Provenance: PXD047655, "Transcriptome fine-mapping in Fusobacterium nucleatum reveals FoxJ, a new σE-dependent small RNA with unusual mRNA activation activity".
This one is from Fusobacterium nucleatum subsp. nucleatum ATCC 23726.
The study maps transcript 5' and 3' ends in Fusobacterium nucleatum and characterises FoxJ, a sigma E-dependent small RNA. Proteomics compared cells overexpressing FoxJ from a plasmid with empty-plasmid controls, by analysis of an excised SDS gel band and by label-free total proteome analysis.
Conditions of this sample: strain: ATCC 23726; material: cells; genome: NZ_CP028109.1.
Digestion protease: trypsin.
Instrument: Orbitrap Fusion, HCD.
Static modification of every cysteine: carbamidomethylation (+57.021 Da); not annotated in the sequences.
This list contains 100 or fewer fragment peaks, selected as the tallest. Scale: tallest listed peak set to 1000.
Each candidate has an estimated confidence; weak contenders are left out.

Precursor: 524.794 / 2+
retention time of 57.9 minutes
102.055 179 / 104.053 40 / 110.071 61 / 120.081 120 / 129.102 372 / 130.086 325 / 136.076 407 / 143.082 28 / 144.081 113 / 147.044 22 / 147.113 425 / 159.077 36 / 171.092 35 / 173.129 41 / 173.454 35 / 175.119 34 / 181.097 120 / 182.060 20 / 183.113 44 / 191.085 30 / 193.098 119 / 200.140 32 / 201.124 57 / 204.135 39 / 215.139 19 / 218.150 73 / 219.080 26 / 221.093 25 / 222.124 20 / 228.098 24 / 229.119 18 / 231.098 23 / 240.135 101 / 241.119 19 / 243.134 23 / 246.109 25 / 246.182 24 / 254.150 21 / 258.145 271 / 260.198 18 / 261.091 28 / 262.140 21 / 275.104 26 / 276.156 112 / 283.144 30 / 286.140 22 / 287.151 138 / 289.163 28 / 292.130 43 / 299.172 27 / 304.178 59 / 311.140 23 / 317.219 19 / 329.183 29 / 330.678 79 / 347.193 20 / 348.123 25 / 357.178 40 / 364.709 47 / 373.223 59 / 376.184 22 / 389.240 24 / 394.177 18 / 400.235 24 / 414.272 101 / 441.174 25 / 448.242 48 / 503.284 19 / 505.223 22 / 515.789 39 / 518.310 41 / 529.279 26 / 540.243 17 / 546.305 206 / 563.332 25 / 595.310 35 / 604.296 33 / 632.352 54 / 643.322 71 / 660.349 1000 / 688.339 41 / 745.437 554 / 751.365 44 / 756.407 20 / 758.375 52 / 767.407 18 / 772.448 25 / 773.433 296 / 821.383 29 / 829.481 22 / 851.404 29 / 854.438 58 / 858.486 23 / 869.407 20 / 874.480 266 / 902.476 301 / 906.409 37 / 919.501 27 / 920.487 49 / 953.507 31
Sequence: FRIENIEK
Confidence in the match: 99%
Elemental formula: C47H77N13O14
Theoretical neutral mass: 1047.5713 Da
Intensity explained: 63%
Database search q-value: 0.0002
Protein: Pyridine nucleotide-disulfide oxidoreductase (HMPREF0397_0780, D5RC45)
Order taken from the database: F1-R2, I3-E4
Interpreted peaks: 102.055 -> imm. E | 120.081 -> imm. F | 129.102 -> y1-H2O | 130.086 -> y1-NH3 | 147.113 -> y1 | 215.139 -> internal-IE-CO | 243.134 -> internal-IE | 258.145 -> y2-H2O | 276.156 -> y2 | 287.151 -> b2-NH3 | 304.178 -> b2 | 330.678 -> b5++ | 357.178 -> internal-IEN | 389.240 -> y3 | 400.235 -> b3-NH3 | 503.284 -> y4 | 515.789 -> p-H2O++ | 518.310 -> a4 | 529.279 -> b4-NH3 | 546.305 -> b4 | 632.352 -> a5 | 643.322 -> b5-NH3 | 660.349 -> b5 | 745.437 -> a6 | 756.407 -> b6-NH3 | 773.433 -> b6 | 874.480 -> a7 | 902.476 -> b7
Probably co-isolated: YQYFTEAK/2 at m/z 525.25, with 218.150 -> y2 | 292.130 -> b2 | 347.193 -> y3 | 448.242 -> y4 | 595.310 -> y5 | 758.375 -> y6